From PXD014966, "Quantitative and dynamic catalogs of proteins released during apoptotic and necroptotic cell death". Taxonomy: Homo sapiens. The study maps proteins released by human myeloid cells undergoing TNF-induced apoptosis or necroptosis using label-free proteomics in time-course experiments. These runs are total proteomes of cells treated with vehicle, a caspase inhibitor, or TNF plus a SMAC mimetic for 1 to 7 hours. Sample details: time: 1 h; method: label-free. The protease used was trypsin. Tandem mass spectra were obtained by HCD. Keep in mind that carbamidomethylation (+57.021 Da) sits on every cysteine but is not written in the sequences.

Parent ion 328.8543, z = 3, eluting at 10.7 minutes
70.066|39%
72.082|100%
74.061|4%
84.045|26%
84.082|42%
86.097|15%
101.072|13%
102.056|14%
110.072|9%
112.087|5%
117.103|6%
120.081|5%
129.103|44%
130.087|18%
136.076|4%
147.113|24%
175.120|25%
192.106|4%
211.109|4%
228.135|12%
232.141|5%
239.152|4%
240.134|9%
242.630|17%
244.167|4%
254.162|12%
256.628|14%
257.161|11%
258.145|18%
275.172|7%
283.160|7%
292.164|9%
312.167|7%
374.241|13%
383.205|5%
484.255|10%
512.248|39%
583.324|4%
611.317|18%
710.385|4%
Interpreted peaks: {"imm. P": 70.066, "imm. V": 72.082, "y1^2": 74.061, "imm. E-H2O": 84.045, "imm. K-NH3": 84.082, "imm. Q": 101.072, "imm. E": 102.056, "imm. R-NH3": 112.087, "y1-H2O": 129.103, "y1-NH3": 130.087, "y1": 147.113, "b3^2": 192.106, "int VQ": 228.135, "b2": 254.162, "b4^2": 256.628, "y2-H2O": 257.161, "y2-NH3": 258.145, "y2": 275.172, "y3": 374.241, "b3": 383.205, "a4": 484.255, "b4": 512.248, "a5": 583.324, "b5": 611.317, "b6": 710.385}
Top candidate: PREEVVQK (prob. 99%)
Elemental formula: C42H73N13O14
Precursor error: +1.1 ppm
Share of listed intensity explained: 79%
Cleavages seen: 6 of 7
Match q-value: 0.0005
Source protein: Eukaryotic translation initiation factor 4H (EIF4H, Q15056)
Location: 238-245
Protein's organism: Homo sapiens
Neutral mass: 983.541 Da